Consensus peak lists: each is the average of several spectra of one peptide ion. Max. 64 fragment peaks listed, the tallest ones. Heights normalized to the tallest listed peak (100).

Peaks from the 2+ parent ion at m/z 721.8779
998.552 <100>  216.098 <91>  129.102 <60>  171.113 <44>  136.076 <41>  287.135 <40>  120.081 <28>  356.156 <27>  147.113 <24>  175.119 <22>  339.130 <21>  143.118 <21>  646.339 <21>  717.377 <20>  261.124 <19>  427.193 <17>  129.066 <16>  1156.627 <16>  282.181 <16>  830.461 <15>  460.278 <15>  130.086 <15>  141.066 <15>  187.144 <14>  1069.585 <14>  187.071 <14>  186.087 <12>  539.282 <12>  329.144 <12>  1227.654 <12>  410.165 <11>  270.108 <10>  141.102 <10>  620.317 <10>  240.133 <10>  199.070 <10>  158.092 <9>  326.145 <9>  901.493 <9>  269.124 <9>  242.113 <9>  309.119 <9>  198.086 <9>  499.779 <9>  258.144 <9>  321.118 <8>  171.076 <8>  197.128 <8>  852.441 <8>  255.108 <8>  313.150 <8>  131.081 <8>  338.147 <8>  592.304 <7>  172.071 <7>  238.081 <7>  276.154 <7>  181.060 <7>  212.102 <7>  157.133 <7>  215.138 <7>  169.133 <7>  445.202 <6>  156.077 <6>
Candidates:
1. TNASAPALAGEALEK (99%)
Mods: none
Matched intensity: 62%
Backbone bonds with an ion: 11 of 14
Protein match: DNA gyrase subunit B (gyrB, P0AES6)
Annotation: 129.066 (internal AG) | 129.102 (y1-H2O+) | 130.086 (y1-NH3+) | 147.113 (y1+) | 158.092 (internal NA-CO) | 186.087 (internal NA) | 187.071 (internal GE) | 198.086 (b2-H2O+) | 199.070 (b2-NH3+) | 216.098 (b2+) | 240.133 (internal APA) | 258.144 (y2-H2O+) | 269.124 (b3-H2O+) | 270.108 (b3-NH3+) | 276.154 (y2+) | 282.181 (internal PAL) | 287.135 (b3+) | 329.144 (internal AGEA) | 356.156 (b4-H2O+) | 427.193 (b5-H2O+) | 445.202 (b5+) | 460.278 (y4+) | 499.779 (y10++) | 539.282 (internal PALAGE) | 646.339 (y6+) | 717.377 (y7+) | 830.461 (y8+) | 901.493 (y9+) | 998.552 (y10+) | 1069.585 (y11+) | 1156.627 (y12+) | 1227.654 (y13+)

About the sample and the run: Species sampled: Escherichia coli. Fragmentation mode: HCD.